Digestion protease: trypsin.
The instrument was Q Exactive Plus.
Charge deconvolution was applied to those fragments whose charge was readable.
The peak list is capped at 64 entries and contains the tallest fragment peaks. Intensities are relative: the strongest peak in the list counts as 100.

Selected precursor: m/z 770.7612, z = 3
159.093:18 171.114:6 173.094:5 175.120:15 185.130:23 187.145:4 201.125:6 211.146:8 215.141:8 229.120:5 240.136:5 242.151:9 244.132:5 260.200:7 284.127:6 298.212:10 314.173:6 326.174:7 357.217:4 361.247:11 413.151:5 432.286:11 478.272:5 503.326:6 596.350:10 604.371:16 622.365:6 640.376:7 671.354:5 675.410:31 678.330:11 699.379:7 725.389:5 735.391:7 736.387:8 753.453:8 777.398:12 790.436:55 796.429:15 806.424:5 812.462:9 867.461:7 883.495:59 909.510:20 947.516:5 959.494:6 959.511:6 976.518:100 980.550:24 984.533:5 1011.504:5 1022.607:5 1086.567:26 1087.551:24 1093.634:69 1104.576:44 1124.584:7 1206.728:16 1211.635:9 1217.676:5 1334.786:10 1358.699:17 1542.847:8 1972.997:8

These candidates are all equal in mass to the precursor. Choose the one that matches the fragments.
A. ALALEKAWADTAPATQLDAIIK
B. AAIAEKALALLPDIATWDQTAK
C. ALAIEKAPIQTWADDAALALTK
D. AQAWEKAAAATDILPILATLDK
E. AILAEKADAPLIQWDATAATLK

Answer: E, AILAEKADAPLIQWDATAATLK.

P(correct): 0.99
Fragment assignments: 260.200 = y2 | 361.247 = y3 | 432.286 = y4 | 503.326 = y5 | 604.371 = y6 | 675.410 = y7 | 790.436 = y8 | 976.518 = y9 | 1104.576 = y10 | 1217.676 = y11 | 185.130 = b2 | 298.212 = b3 | 812.462 = b8 | 883.495 = b9 | 980.550 = b10 | 1093.634 = b11 | 1206.728 = b12 | 1334.786 = b13 | 959.494 = y9-NH3 | 1086.567 = y10-H2O | 1087.551 = y10-NH3 | 173.094 = internal AT | 187.145 = internal TL-CO | 211.146 = internal PL | 215.141 = internal TL | 242.151 = internal IQ | 244.132 = internal ATA | 284.127 = internal DAP | 314.173 = internal LAE | 357.217 = internal AATL | 159.093 = imm(W)